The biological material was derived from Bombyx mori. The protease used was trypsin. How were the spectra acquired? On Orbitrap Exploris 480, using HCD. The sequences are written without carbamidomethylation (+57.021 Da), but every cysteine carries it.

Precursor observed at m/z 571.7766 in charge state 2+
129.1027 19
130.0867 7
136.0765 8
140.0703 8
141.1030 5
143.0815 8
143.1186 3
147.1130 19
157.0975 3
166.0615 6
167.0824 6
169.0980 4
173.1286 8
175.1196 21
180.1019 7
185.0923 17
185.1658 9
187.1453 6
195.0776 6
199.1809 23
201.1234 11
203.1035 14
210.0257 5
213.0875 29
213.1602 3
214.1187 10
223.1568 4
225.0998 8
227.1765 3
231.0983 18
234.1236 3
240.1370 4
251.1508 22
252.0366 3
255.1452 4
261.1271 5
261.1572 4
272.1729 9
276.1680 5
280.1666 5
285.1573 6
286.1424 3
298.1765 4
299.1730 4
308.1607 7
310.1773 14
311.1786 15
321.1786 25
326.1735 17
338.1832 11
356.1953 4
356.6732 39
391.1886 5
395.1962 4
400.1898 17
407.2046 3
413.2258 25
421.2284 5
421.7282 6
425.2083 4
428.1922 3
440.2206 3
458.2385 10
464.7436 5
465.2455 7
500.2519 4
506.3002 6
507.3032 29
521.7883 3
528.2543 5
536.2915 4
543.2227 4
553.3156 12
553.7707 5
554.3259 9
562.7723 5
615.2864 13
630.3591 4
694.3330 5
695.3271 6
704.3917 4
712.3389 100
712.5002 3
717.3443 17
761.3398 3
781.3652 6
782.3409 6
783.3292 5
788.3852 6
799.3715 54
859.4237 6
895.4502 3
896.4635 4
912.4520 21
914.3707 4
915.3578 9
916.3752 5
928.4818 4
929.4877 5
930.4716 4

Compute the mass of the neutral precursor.
The neutral mass is 1141.539 Da, from (m/z − 1.00728) × 2.

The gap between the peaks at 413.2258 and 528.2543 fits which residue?
Here the gap is 115.0285, a match for aspartate (D) with its residue mass of 115.0269.

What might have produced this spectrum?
{"ETLSPSDHTR": 0.99}

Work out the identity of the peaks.
712.3389 y6, 799.3715 y7, 356.6732 y6²⁺, 213.0875 b2-H2O, 413.2258 y3, 175.1196 y1, 912.4520 y8, 231.0983 b2, 326.1735 b3-H2O, 400.1898 y7²⁺, 185.0923 internal SP, 203.1035 a2, 201.1234 internal LS, 173.1286 internal LS-CO, 167.0824 internal SP-H2O, 782.3409 y7-NH3, 781.3652 y7-H2O, 280.1666 internal LSP-H2O, 562.7723 precursor-H2O²⁺, 528.2543 y4, 694.3330 y6-H2O, 276.1680 y2, 391.1886 y7-H2O²⁺, 298.1765 internal LSP, 157.0975 internal SP-CO
Likely interfering peptide: AAAAAAPEDTGAK, charge 2, m/z 572.28; its peaks: 143.0815 b2, 147.1130 y1, 214.1187 b3, 285.1573 b4, 356.1953 b5, 717.3443 y7, 788.3852 y8, 859.4237 y9